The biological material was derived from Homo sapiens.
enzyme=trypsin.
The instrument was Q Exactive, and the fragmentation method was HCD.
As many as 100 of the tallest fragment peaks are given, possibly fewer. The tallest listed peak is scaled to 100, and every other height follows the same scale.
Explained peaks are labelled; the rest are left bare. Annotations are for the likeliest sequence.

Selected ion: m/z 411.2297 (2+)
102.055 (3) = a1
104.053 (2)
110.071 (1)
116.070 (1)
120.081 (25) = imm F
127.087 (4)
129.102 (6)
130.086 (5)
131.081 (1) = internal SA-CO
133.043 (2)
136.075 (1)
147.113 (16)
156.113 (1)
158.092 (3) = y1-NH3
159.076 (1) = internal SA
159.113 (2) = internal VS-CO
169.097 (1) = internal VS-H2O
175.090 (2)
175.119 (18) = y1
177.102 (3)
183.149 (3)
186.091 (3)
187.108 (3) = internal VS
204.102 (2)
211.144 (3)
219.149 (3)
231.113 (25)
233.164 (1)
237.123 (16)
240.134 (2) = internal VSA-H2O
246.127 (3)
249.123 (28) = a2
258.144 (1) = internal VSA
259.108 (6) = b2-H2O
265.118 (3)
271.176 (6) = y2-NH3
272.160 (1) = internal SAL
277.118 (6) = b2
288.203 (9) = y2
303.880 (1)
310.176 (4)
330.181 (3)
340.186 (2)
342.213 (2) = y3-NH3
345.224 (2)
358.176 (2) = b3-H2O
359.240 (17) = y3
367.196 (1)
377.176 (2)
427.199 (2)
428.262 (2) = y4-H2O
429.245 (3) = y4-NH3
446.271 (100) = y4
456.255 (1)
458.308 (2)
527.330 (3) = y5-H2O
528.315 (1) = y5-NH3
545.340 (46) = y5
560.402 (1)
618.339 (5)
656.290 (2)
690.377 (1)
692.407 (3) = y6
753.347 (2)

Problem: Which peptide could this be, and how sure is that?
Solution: EFVSALR
Certainty: 0.99

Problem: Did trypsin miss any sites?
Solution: Missed cleavages: none.

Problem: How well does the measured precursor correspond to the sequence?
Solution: Using the theoretical m/z of 411.2294, one obtains an error of +0.7 ppm.

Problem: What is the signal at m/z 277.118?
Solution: Ion: b2. m/z: 277.118. Corresponds to the first 2 residues (EF), charge 1+.